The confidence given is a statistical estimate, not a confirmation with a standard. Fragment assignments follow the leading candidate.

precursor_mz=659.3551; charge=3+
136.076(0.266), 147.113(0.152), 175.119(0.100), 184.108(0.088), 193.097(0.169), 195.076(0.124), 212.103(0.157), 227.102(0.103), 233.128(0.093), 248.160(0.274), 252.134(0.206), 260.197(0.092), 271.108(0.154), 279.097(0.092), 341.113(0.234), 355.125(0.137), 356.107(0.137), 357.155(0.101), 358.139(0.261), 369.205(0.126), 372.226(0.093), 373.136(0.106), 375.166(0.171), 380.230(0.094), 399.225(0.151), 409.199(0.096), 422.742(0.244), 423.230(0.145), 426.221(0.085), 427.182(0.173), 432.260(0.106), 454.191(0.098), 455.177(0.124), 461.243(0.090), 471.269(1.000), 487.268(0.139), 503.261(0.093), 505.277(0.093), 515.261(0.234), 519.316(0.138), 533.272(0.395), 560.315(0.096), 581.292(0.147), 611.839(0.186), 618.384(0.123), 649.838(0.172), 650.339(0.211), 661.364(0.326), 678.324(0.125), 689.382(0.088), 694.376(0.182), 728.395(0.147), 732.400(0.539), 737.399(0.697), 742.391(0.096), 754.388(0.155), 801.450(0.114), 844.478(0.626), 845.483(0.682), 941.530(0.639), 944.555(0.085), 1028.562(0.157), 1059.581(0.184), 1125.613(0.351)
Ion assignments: 147.11 (y1 +K), 248.16 (y2 +T), 519.32 (y5 +SAI), 618.38 (y6 +V), 844.48 (y8 +PE), 422.74 (y8++), 941.53 (y9 +P), 471.27 (y9++), 1028.56 (y10 +S), 1125.61 (y11 +P), 611.84 (y12++ +P), 737.40 (y15++ +PPG), 801.45 (y16++ +K), 212.10 (b2 +NP), 375.17 (b3 +Y), 503.26 (b4 +K), 252.13 (b4++), 754.39 (b7 +PPG), 426.22 (b8++ +P), 728.40 (y15-H2O++), 195.08 (b2-NH3), 357.16 (b3-H2O), 358.14 (b3-NH3), 184.11 (a2), 227.10 (int(PE)), 380.23 (int(KPPG)), 533.27 (int(PPGPPS)), 581.29 (int(PPEVSA)), 136.08 (imm Y)
Possible sequences: {"NPYKPPGPPSPPEVSAITK": "99%"}
Mods: none; Calculated mass: 1975.0415 Da; Bond coverage: 12 of 18; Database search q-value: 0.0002; Neutral mass: 1975.043 Da; Order not fixed by the main ion series: N1-P2, P5-G7, P12-E13, S15-I17

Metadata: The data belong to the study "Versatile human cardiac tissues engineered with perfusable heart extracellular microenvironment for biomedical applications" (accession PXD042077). Source organism: Sus scrofa domesticus. Porcine hearts decellularized and processed to ECM hydrogel; bottom-up proteomics digestion; LC-MS/MS on Q Exactive HF. Conditions of this sample: material: decellularized heart extracellular matrix hydrogel. Peptides were generated by digestion with trypsin. Data were collected with HCD fragmentation on Q Exactive HF.